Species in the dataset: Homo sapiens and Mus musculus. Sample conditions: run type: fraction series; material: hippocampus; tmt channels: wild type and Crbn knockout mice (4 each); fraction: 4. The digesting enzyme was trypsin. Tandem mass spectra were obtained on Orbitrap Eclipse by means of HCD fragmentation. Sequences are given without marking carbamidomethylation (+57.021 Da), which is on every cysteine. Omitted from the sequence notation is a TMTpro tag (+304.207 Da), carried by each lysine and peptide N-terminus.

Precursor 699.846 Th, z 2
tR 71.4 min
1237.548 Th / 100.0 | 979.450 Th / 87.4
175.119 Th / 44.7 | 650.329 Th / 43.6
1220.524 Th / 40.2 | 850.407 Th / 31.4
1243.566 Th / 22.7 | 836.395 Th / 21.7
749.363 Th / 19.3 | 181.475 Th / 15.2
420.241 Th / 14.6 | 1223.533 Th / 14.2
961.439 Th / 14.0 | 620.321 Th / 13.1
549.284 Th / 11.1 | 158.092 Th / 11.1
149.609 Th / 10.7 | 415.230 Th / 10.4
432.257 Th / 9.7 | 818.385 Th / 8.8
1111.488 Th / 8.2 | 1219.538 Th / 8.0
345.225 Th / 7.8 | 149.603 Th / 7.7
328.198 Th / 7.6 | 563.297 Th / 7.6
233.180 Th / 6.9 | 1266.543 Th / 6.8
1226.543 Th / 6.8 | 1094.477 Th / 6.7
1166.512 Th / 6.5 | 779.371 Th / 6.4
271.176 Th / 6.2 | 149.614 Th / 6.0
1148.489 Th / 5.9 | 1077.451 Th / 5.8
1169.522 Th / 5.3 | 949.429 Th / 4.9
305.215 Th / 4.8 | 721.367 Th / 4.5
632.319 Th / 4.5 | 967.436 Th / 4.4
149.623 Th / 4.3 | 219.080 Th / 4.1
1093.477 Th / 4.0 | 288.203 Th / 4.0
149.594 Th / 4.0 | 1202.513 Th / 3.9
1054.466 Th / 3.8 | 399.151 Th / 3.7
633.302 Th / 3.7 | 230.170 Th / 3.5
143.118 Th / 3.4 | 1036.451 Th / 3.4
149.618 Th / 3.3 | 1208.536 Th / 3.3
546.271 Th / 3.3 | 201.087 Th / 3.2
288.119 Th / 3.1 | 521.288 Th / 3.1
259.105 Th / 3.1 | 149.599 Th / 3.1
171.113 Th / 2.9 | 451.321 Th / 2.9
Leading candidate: DEAESMSGLR
Certainty: confident, 99%
Elemental formula: C50[13C]7H96N14[15N]2O22S
Theoretical neutral mass: 1397.6781 Da
From protein: Myosin phosphatase Rho-interacting protein (Mprip, Q5SWZ5)
Residues: 1902-1911
Organism: Mus musculus
Peak identities: 143.118 is int GL-CO; 158.092 is y1-NH3; 171.113 is int GL; 175.119 is y1; 201.087 is int EA; 219.080 is int SM; 271.176 is y2-NH3; 288.119 is int AES; 288.203 is y2; 305.215 is whole tag; 328.198 is y3-NH3; 345.225 is y3; 415.230 is y4-NH3; 420.241 is b1; 432.257 is y4; 521.288 is a2; 546.271 is y5-NH3; 549.284 is b2; 563.297 is y5; 620.321 is b3; 632.319 is y6-H2O; 633.302 is y6-NH3; 650.329 is y6; 721.367 is a4; 749.363 is b4; 779.371 is y7; 818.385 is b5-H2O; 836.395 is b5; 850.407 is y8; 949.429 is b6-H2O; 961.439 is y9-H2O; 967.436 is b6; 979.450 is y9; 1036.451 is b7-H2O; 1054.466 is b7; 1093.477 is b8-H2O; 1111.488 is b8